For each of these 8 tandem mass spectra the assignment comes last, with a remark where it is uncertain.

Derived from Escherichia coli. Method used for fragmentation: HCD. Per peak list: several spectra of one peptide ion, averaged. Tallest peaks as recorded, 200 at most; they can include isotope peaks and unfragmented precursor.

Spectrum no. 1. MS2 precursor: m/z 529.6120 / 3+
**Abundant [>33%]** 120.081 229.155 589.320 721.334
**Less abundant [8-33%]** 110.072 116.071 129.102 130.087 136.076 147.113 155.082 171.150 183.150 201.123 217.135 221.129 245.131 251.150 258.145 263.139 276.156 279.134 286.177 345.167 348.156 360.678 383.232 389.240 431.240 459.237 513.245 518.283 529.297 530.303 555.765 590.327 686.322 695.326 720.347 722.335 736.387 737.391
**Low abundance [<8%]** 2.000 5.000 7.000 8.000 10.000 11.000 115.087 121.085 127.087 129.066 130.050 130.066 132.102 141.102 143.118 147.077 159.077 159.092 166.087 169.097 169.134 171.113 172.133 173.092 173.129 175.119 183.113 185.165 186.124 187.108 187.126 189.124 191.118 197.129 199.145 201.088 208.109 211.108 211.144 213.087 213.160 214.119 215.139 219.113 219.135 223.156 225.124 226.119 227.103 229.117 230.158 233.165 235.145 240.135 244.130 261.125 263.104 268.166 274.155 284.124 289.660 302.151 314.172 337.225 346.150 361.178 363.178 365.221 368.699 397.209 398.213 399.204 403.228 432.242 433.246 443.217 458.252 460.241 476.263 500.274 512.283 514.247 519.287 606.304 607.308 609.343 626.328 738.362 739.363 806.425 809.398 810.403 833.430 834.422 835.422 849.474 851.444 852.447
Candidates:
1) QPHIFDIFAEIEK	very high, 99%
Monoisotopic mass: 1585.8140 Da | Share of listed intensity explained: 50% | Order taken from the database: Q1-P2, F5-D6
Identified fragments: y1 147.113; y2 276.156; y3 389.240; y4 518.283; y5 589.320; y6 736.387; y6²⁺ 368.699; y7 849.474; b2 226.119; b3 363.178; b4 476.263; b6 738.362; b7 851.444; y1-H2O 129.102; y1-NH3 130.087; y2-H2O 258.145; y4-H2O 500.274; b2-H2O 208.109; b3-H2O 345.167; b3-NH3 346.150; b4-H2O 458.252; b4-NH3 459.237; b5-NH3 606.304; b6-H2O 720.347; b6-NH3 721.334; b6-H2O²⁺ 360.678; b7-H2O 833.430; b7-NH3 834.422; int(AE-CO) 173.092; int(FA-CO) 191.118; int(AE) 201.088; int(DI-CO) 201.123; int(FA) 219.113; int(HI-CO) 223.156; int(DI) 229.117; int(HI) 251.150; int(FD) 263.104; int(AEI) 314.172; int(FAE) 348.156; int(HIF) 398.213; int(AEIE) 443.217; int(HIFD) 513.245; immonium H 110.072; immonium F 120.081; immonium F+i 121.085; b6-H2O²⁺+i 361.178; b4-NH3+i 460.241; int(HIFD)+i 514.247; y4+i 519.287; y5+i 590.327; b5-NH3+i 607.308; b6-NH3+i 722.335; y6+i 737.391; b6+i 739.363; b7-NH3+i 835.422; b7+i 852.447

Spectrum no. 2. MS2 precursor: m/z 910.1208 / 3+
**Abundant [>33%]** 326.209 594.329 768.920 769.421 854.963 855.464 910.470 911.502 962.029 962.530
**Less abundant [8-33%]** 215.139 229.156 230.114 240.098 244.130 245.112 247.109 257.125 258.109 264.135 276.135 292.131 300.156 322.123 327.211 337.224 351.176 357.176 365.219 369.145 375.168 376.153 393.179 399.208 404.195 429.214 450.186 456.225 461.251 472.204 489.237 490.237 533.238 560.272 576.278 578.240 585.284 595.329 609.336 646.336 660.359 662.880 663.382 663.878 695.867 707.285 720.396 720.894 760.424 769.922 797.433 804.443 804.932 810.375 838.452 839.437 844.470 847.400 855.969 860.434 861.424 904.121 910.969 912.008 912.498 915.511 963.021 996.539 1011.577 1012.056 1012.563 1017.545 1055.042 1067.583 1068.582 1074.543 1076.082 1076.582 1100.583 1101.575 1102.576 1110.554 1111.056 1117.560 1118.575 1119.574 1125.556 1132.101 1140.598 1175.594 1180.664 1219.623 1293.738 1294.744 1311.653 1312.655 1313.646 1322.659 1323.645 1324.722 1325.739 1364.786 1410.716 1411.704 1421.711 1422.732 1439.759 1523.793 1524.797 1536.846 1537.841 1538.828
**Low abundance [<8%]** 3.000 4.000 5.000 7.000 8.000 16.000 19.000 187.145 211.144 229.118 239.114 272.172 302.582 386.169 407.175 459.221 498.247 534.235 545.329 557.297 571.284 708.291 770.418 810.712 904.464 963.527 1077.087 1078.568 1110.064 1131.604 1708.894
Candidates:
1) QYTVQWAN(+0.98)NVIVGHGSIGAGVDWQK	low, 45%
2) QYTVQWANN(+0.98)VIVGHGSIGAGVDWQK	low, 40%
Identified fragments (best match): y3 461.251; y4 576.278; y8 860.434; y11 1117.560; y13 1311.653; y14 1410.716; y15 1523.793; y20²⁺ 1055.042; b2 292.131; b3 393.179; y21-H2O²⁺ 1110.064; b3-H2O 375.168; b3-NH3 376.153; b22-H2O²⁺ 1125.556; a2 264.135; prec-H2O³⁺ 904.121; y8+i 861.424; prec-H2O³⁺+i 904.464; y21-H2O²⁺+i 1110.554; y21-H2O²⁺+2i 1111.056; y13+i 1312.655; y13+2i 1313.646; y14+i 1411.704; y15+i 1524.797

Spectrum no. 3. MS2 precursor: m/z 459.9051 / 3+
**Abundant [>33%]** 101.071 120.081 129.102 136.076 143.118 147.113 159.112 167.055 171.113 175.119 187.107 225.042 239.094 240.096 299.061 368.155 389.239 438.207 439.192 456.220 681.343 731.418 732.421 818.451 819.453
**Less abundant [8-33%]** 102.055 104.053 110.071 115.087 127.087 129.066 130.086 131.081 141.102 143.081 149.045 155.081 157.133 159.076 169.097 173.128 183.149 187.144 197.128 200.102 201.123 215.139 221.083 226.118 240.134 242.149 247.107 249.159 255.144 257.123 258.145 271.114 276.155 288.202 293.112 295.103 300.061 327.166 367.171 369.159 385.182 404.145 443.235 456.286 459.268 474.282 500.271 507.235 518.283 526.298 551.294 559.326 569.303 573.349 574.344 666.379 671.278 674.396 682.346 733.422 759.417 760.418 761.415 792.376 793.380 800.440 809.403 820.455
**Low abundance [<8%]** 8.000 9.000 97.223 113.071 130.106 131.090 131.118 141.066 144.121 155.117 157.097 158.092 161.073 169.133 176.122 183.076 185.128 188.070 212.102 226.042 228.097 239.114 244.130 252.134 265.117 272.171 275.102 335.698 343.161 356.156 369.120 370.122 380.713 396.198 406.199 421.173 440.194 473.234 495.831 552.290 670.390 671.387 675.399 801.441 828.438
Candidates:
1) QQQALQYELEK	very high, 99%
Monoisotopic mass: 1376.6936 Da | Share of listed intensity explained: 33% | Order taken from the database: none
Identified fragments: y1 147.113; y2 276.155; y3 389.239; y4 518.283; y5 681.343; y6 809.403; b2 257.123; b3 385.182; b4 456.220; b5 569.303; y1-H2O 129.102; y1-NH3 130.086; y2-H2O 258.145; y4-H2O 500.271; y6-NH3 792.376; y6-H2O²⁺ 396.198; b2-H2O 239.114; b3-H2O 367.171; b3-NH3 368.155; b4-H2O 438.207; b4-NH3 439.192; b5-H2O 551.294; a1 101.071; int(YEL) 406.199; int(QYE) 421.173; immonium E 102.055; immonium Y 136.076; y1-H2O+i 130.106; y1-NH3+i 131.090; b3-NH3+i 369.159; b4-NH3+i 440.194; b5-H2O+i 552.290; y5+i 682.346; y6-NH3+i 793.380

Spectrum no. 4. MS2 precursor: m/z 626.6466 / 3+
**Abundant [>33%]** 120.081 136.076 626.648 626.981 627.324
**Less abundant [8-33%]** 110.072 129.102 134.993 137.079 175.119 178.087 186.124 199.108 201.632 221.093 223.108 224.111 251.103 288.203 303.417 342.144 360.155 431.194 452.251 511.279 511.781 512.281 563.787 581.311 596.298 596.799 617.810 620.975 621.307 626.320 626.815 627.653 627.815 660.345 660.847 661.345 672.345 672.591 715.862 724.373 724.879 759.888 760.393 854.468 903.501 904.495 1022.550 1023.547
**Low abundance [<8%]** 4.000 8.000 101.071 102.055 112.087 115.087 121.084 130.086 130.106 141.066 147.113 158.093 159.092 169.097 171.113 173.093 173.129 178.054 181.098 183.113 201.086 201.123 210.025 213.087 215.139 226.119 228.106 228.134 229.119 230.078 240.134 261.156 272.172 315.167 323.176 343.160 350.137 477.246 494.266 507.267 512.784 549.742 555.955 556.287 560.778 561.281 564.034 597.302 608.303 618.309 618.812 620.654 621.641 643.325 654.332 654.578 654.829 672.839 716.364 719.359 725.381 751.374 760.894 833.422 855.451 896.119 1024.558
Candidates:
1) Q(-17.03)TFAQKAQAFEQDRAR	very high, 99%
Monoisotopic mass: 1876.9180 Da | Share of listed intensity explained: 48% | Order taken from the database: Q1-T2, Q8-E11, Q12-D13, R14-A15
Identified fragments: y1 175.119; y3²⁺ 201.632; y5²⁺ 323.176; y9²⁺ 560.778; y10²⁺ 596.298; y11²⁺ 660.345; y12²⁺ 724.373; y13²⁺ 759.888; y14²⁺ 833.422; y14³⁺ 555.955; b2 213.087; b3 360.155; b4 431.194; y1-NH3 158.093; y12-NH3²⁺ 715.862; y13-NH3²⁺ 751.374; b3-H2O 342.144; prec-NH3³⁺ 620.975; prec³⁺ 626.648; immonium Q 101.071; immonium E 102.055; immonium R-NH3 112.087; immonium F 120.081; immonium F+i 121.084; y14³⁺+i 556.287; y9²⁺+i 561.281; y10²⁺+i 596.799; y10²⁺+2i 597.302; prec-NH3³⁺+i 621.307; prec-NH3³⁺+2i 621.641; prec³⁺+i 626.981; prec³⁺+2i 627.324; prec³⁺+3i 627.653; y11²⁺+i 660.847; y11²⁺+2i 661.345; y12-NH3²⁺+i 716.364; y12²⁺+i 724.879; y12²⁺+2i 725.381; y13²⁺+i 760.393; y13²⁺+2i 760.894

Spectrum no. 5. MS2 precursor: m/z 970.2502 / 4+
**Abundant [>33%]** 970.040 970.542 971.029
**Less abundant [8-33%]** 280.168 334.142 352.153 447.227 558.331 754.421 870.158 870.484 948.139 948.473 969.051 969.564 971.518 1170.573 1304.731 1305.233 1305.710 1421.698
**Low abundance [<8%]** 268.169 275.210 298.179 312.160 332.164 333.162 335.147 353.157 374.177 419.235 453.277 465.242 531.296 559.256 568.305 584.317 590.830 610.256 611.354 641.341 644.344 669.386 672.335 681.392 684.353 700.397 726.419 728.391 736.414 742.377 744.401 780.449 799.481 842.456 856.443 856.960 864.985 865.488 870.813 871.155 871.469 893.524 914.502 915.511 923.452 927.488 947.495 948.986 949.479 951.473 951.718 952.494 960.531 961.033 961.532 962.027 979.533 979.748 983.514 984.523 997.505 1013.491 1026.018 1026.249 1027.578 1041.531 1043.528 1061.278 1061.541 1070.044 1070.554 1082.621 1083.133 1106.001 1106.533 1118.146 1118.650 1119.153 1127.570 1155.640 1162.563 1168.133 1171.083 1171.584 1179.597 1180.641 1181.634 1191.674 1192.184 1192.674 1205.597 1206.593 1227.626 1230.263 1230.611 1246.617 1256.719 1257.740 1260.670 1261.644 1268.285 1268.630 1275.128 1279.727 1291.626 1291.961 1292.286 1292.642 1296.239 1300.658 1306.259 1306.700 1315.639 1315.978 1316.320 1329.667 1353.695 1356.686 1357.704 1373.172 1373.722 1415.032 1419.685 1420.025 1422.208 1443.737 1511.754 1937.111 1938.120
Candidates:
1) RADQLPVLTADVFLSNGGEPDLNGRQNLAGIDADGLR	low, 60%
2) anything else	low, 40%
Identified fragments: y5 531.296; y14²⁺ 728.391; b5 584.317; b6 681.392; b7 780.449; b8 893.524; b11 1180.641; b11²⁺ 590.830; b12 1279.727; y7-NH3 742.377; y10-NH3 983.514; y25-NH3²⁺ 1291.626; b26-H2O²⁺ 1373.722; b11+i 1181.634

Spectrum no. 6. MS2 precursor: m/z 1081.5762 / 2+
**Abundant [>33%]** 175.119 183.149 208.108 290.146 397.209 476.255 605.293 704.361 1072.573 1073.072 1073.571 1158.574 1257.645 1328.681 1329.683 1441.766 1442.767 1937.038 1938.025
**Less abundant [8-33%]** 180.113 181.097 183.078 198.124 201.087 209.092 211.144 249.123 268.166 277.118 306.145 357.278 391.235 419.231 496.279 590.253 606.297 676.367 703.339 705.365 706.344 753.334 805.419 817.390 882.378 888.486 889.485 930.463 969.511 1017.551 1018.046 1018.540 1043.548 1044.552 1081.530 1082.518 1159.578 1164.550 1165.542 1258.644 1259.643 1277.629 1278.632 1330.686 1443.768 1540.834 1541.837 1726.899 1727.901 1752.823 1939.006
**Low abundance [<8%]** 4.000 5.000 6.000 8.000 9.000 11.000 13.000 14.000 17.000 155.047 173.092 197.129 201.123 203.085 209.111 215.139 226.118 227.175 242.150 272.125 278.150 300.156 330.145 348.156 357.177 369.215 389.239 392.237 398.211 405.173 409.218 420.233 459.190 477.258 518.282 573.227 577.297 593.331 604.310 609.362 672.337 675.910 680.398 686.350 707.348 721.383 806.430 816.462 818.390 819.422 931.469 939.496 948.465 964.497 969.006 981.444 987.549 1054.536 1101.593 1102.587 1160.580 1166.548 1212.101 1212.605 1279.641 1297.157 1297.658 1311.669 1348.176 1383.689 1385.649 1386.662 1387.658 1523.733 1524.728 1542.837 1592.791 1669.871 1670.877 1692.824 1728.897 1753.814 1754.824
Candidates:
1) QPPLGEVLAVDLLNLNADDR	very high, 99%
Monoisotopic mass: 2161.1379 Da | Share of listed intensity explained: 74% | Order taken from the database: P3-L4, L13-N14, N16-A17
Identified fragments: y1 175.119; y2 290.146; y3 405.173; y5 590.253; y6 703.339; y8 930.463; y9 1043.548; y10 1158.574; y11 1257.645; y12 1328.681; y13 1441.766; y14 1540.834; y15 1669.871; y16 1726.899; y18 1937.038; y19²⁺ 1017.551; b2 226.118; b7 721.383; y5-NH3 573.227; b2-H2O 208.108; b2-NH3 209.092; b3-NH3 306.145; b4-NH3 419.231; b5-NH3 476.255; b6-H2O 604.310; b6-NH3 605.293; b7-NH3 704.361; b8-H2O 816.462; b9-NH3 888.486; b10-NH3 987.549; b11-H2O 1101.593; a2 198.124; prec-H2O²⁺ 1072.573; int(PL-CO) 183.149; int(PL) 211.144; int(LL) 227.175; int(PLG) 268.166; int(LGE) 300.156; int(PLGE) 397.209; int(PLGEV) 496.279; int(PPLGEV) 593.331; int(PLGEVL) 609.362; b2-H2O+i 209.111; int(PLGE)+i 398.211; b4-NH3+i 420.233; b5-NH3+i 477.258; b6-NH3+i 606.297; b7-NH3+i 705.365; b9-NH3+i 889.485; y8+i 931.469; y19²⁺+i 1018.046; y19²⁺+2i 1018.540; y9+i 1044.552; prec-H2O²⁺+i 1073.072; prec-H2O²⁺+2i 1073.571; b11-H2O+i 1102.587; y10+i 1159.578; y10+2i 1160.580; y11+i 1258.644; y11+2i 1259.643; y12+i 1329.683; y12+2i 1330.686; y13+i 1442.767; y13+2i 1443.768; y14+i 1541.837; y14+2i 1542.837; y15+i 1670.877; y16+i 1727.901; y16+2i 1728.897; y18+i 1938.025; y18+2i 1939.006

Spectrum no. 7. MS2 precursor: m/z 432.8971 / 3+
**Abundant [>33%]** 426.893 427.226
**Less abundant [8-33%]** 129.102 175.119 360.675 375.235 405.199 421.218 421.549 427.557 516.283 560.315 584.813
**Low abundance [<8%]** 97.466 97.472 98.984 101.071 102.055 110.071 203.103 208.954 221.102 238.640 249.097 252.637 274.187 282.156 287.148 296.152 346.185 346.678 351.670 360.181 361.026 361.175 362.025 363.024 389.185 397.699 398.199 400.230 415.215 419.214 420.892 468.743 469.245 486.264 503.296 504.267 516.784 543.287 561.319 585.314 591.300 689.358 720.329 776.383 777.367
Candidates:
1) QHRVSEGQTVR	very high, 99%
Monoisotopic mass: 1295.6694 Da | Share of listed intensity explained: 76% | Order taken from the database: R3-V4
Identified fragments: y1 175.119; y2 274.187; y3 375.235; y4 503.296; y5 560.315; y6 689.358; y7 776.383; y9²⁺ 516.283; y10²⁺ 584.813; b7²⁺ 397.699; y4-NH3 486.264; y5-NH3 543.287; b2-NH3 249.097; b3-NH3 405.199; b3-NH3²⁺ 203.103; b4-NH3 504.267; b4-NH3²⁺ 252.637; b5-NH3 591.300; b5-NH3²⁺ 296.152; b6-H2O²⁺ 360.181; b6-NH3²⁺ 360.675; b7-NH3 777.367; b7-NH3²⁺ 389.185; a1 101.071; prec-H2O³⁺ 426.893; immonium E 102.055; immonium H 110.071; b6-NH3²⁺+i 361.175; b7²⁺+i 398.199; prec-H2O³⁺+i 427.226; prec-H2O³⁺+2i 427.557; y9²⁺+i 516.784; y5+i 561.319; y10²⁺+i 585.314

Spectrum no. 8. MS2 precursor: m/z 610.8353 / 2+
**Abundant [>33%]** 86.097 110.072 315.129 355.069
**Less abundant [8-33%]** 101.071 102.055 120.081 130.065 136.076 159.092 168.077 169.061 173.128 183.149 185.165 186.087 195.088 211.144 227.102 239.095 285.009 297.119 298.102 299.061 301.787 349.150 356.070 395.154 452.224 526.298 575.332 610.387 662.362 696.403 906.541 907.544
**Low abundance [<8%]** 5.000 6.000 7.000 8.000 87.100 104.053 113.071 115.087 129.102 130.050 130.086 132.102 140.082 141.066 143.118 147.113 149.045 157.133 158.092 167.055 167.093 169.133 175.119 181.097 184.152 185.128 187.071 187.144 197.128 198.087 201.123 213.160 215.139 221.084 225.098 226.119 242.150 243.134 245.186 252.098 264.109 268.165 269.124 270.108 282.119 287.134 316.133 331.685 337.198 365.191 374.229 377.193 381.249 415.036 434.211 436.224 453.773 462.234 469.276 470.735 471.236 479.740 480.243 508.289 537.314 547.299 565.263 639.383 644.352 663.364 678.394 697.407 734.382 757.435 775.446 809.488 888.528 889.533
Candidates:
1) QGEPLGLGHSIL	very high, 99%
Monoisotopic mass: 1219.6561 Da | Share of listed intensity explained: 57% | Order taken from the database: Q1-G2, H9-S10
Identified fragments: y1 132.102; y2 245.186; y4 469.276; y5 526.298; y6 639.383; y7 696.403; y8 809.488; y9 906.541; y9²⁺ 453.773; b2 186.087; b3 315.129; y5-H2O 508.289; y7-H2O 678.394; y9-H2O 888.528; b2-H2O 168.077; b2-NH3 169.061; b3-H2O 297.119; b3-NH3 298.102; b4-NH3 395.154; b6-NH3 565.263; b8-H2O 734.382; b9-H2O²⁺ 436.224; b10-H2O²⁺ 479.740; a1 101.071; a2 158.092; a3 287.134; int(GH-CO) 167.093; int(SI-CO) 173.128; int(PL-CO) 183.149; int(GE) 187.071; int(GH) 195.088; int(SI) 201.123; int(PL) 211.144; int(HS) 225.098; int(EP) 227.102; int(GHS-H2O) 264.109; int(PLG) 268.165; int(GHS) 282.119; int(GLGH) 365.191; int(PLGL) 381.249; int(PLGLGH) 575.332; immonium L/I 86.097; immonium E 102.055; immonium H 110.072; immonium L/I+i 87.100; int(PL-CO)+i 184.152; b3+i 316.133; b10-H2O²⁺+i 480.243; y7+i 697.407; y9-H2O+i 889.533; y9+i 907.544